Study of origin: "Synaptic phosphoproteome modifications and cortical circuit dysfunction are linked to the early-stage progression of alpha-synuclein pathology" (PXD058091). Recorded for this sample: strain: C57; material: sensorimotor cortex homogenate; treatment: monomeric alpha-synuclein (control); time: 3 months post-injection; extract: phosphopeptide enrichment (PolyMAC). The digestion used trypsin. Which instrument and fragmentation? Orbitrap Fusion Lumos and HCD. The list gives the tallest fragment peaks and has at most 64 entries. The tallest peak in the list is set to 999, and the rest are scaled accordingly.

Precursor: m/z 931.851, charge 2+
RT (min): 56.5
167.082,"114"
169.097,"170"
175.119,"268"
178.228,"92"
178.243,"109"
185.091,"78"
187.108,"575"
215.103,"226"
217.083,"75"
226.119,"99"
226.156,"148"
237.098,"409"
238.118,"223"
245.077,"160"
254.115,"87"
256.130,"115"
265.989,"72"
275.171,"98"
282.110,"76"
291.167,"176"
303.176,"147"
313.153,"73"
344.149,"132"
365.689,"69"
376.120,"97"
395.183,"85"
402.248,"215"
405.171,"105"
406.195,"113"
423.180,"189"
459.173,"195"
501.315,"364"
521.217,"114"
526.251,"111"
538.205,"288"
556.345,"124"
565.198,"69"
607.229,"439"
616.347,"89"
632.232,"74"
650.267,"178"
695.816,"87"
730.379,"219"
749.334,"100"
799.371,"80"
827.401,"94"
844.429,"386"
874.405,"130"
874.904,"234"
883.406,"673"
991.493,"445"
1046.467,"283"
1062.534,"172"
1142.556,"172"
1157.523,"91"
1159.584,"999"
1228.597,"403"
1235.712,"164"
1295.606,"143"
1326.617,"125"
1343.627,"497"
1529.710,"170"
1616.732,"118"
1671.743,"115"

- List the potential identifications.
  DVEDMELS(ph)DVEDDGSK
P(correct): 99%

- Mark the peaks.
  187.108 a2+
215.103 b2+
291.167 y3+
344.149 b3+
406.195 y4+
459.173 b4+
521.217 y5+
650.267 y6+
749.334 y7+
1046.467 y10-H3PO4+

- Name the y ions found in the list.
  y3, y4, y5, y6 and y7.